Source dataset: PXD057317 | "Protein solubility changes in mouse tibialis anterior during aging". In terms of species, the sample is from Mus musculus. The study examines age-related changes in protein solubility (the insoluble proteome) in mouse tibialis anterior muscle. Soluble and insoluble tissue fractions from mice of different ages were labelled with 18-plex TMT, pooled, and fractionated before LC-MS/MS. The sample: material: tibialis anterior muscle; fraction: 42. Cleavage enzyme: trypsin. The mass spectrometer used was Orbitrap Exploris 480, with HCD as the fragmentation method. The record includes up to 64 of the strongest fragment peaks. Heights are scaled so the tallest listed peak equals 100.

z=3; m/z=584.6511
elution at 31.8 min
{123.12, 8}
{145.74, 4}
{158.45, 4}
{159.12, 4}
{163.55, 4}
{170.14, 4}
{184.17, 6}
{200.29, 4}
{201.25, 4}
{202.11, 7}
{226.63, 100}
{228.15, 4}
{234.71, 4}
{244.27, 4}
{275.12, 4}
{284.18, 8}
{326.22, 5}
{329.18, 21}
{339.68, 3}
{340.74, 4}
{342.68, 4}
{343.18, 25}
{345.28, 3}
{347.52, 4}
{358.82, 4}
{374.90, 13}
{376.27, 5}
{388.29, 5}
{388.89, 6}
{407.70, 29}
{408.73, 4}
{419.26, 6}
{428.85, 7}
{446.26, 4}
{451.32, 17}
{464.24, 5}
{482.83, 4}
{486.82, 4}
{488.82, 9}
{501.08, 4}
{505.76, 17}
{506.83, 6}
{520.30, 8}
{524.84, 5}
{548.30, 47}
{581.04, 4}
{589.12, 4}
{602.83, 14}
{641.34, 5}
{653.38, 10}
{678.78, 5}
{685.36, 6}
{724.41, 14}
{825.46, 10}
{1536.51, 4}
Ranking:
1. (tmtpro)-NEHELTASDK(tmtpro) 99%
PTMs: a TMTpro tag on the N-terminus and a TMTpro tag on K10
Molecular formula: C62[13C]14H124N16[15N]4O26
Error: -1.8 ppm
Share of listed intensity explained: 39%
Bond coverage: 8 of 9
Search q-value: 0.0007
Protein's organism: Mus musculus
Observed mass: 1750.931 Da
Residues the ladder does not order: S8-D9
Annotated peaks:
{123.12, 8} unknown
{145.74, 4} unknown
{158.45, 4} unknown
{159.12, 4} unknown
{163.55, 4} unknown
{170.14, 4} unknown
{184.17, 6} unknown
{200.29, 4} unknown
{201.25, 4} unknown
{202.11, 7} unknown
{226.63, 100} unknown
{228.15, 4} unknown
{234.71, 4} unknown
{244.27, 4} unknown
{275.12, 4} unknown
{284.18, 8} unknown
{326.22, 5} unknown
{329.18, 21} unknown
{339.68, 3} unknown
{340.74, 4} unknown
{342.68, 4} unknown
{343.18, 25} b3++
{345.28, 3} unknown
{347.52, 4} unknown
{358.82, 4} unknown
{374.90, 13} unknown
{376.27, 5} unknown
{388.29, 5} unknown
{388.89, 6} unknown
{407.70, 29} b4++
{408.73, 4} unknown
{419.26, 6} b1+
{428.85, 7} unknown
{446.26, 4} unknown
{451.32, 17} y1+
{464.24, 5} b5++
{482.83, 4} unknown
{486.82, 4} unknown
{488.82, 9} unknown
{501.08, 4} unknown
{505.76, 17} b6-H2O++
{506.83, 6} unknown
{520.30, 8} a2+
{524.84, 5} unknown
{548.30, 47} b2+
{581.04, 4} unknown
{589.12, 4} unknown
{602.83, 14} y8++
{641.34, 5} unknown
{653.38, 10} y3+
{678.78, 5} unknown
{685.36, 6} b3+
{724.41, 14} y4+
{825.46, 10} y5+
{1536.51, 4} unknown